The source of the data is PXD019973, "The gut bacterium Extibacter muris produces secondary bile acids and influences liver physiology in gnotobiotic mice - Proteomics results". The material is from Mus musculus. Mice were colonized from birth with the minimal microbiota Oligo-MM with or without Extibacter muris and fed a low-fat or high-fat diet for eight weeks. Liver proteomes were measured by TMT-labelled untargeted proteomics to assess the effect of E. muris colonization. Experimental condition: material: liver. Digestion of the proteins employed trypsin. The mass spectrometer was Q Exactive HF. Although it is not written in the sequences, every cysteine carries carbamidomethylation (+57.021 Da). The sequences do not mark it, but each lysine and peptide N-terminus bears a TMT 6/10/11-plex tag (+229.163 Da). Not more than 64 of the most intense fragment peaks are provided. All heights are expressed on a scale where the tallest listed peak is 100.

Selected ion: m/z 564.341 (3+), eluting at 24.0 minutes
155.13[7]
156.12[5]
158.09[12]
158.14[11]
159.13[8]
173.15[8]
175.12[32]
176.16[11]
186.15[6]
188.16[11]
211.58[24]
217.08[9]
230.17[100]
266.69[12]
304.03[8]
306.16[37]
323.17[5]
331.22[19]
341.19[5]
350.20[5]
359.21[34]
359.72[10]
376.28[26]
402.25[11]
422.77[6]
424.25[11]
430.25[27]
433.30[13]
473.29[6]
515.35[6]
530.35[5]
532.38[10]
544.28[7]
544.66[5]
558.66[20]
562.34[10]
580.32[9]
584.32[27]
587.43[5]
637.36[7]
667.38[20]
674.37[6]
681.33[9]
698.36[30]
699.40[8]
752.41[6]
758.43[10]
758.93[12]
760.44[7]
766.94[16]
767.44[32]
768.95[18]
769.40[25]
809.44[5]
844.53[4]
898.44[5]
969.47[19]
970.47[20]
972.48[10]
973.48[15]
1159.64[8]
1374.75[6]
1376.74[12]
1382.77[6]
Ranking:
  KQEEADRK 0.90
Formula: C64[13C]12H130N17[15N]3O22
Intensity explained: 26%
Bond coverage: 5 of 7
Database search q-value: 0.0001
Organism: Mus musculus
Residues the ladder does not order: Q2-E3, A5-D6
Fragment matches: cleaved tag at 230.17; y2²⁺ at 266.69; y4²⁺ at 359.72; y1 at 376.28; b3²⁺ at 422.77; y5²⁺ at 424.25; y2-NH3 at 515.35; y2 at 532.38; y7-NH3²⁺ at 544.28; precursor-NH3³⁺ at 558.66; b6²⁺ at 580.32; b1 at 587.43; b3 at 844.53; b6 at 1159.64
Probable co-eluting peptide: EAPGPAGSGR/2 at m/z 564.30, with y1 at 175.12; b2 at 430.25; b4 at 584.32; y8 at 698.36; b6 at 752.41; y9 at 769.40; b7 at 809.44